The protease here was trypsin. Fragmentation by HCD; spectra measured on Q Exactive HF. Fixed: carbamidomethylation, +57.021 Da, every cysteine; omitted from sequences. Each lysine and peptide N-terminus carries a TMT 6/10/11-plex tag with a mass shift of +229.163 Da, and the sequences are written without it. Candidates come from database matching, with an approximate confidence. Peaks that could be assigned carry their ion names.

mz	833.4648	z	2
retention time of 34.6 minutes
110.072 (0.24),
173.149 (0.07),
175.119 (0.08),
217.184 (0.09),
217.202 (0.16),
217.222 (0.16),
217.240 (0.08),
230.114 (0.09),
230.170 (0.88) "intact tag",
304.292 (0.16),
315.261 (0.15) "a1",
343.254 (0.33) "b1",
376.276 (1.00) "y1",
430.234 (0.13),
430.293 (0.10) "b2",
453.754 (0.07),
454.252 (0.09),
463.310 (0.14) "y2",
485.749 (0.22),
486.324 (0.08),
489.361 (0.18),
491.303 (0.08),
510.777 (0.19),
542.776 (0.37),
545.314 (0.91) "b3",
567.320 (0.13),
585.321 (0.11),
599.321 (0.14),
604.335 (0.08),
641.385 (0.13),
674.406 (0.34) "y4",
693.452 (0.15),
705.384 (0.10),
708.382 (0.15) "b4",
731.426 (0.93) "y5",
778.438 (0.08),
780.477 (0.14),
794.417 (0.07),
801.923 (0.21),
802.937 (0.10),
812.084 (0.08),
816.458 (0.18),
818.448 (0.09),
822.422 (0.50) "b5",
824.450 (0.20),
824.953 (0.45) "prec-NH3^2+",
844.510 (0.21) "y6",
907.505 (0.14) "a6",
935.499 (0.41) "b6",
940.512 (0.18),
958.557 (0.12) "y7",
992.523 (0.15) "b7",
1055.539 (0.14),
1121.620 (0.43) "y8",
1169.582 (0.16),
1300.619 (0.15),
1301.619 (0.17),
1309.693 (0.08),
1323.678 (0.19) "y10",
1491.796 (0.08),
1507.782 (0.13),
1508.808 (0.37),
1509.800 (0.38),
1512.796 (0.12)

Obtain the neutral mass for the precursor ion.
1664.915 Da, from (m/z − 1.00728) × 2.

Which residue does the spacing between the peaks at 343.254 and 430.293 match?
The residue matching the gap of 87.039 is serine (S), residue mass 87.032.

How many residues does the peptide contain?
The peptide has 11 residues.

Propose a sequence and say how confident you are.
{"LSDYNIGPNSK": "near certain"}

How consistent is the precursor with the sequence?
m/z calculated: 833.4642. Resulting error: +0.7 ppm.

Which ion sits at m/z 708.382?
The peak at m/z 708.382 comes from b4, that is, the first 4 residues (LSDY), charge 1+.

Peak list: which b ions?
b1, b2, b3, b4, b5, b6 and b7.

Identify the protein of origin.
Ubiquitin-like protein 4A (Ubl4a, B2GV38), residues 56 to 66; number of other genes with the same peptide: 1.